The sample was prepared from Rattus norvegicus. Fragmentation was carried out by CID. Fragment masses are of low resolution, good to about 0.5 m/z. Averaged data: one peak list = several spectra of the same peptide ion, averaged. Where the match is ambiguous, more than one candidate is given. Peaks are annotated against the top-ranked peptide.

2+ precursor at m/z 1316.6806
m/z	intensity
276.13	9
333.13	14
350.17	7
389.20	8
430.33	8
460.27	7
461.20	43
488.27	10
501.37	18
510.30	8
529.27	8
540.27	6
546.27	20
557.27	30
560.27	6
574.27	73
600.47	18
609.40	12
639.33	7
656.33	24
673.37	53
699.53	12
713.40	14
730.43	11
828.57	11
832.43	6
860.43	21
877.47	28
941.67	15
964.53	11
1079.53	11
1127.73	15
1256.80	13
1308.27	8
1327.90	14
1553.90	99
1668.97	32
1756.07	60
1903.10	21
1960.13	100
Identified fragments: 430.33 [y4]; 501.37 [y5]; 600.47 [y6]; 699.53 [y7]; 828.57 [y8]; 941.67 [y9]; 1127.73 [y11]; 1256.80 [y12]; 1327.90 [y13]; 1553.90 [y15]; 1668.97 [y16]; 1756.07 [y17]; 1903.10 [y18]; 1960.13 [y19]; 333.13 [b3]; 461.20 [b4]; 574.27 [b5]; 673.37 [b6]; 730.43 [b7]; 877.47 [b8]; 964.53 [b9]; 1079.53 [b10]; 557.27 [b5-NH3]; 656.33 [b6-NH3]; 713.40 [b7-NH3]; 860.43 [b8-NH3]; 546.27 [a5]
Likeliest peptide: NAM[Oxidation]QIVGFSDPEAESVLEVVAAVLK (0.99)
Mods: oxidation on M3 | Calculated mass: 2631.3466 Da | Bonds covered: 17 of 24 | Source protein: Unconventional myosin-Ib (Myo1b, Q05096) | Protein positions: 256-280 | Residues the ladder does not order: N1-M3, P11-E12, S15-V16, A22-K25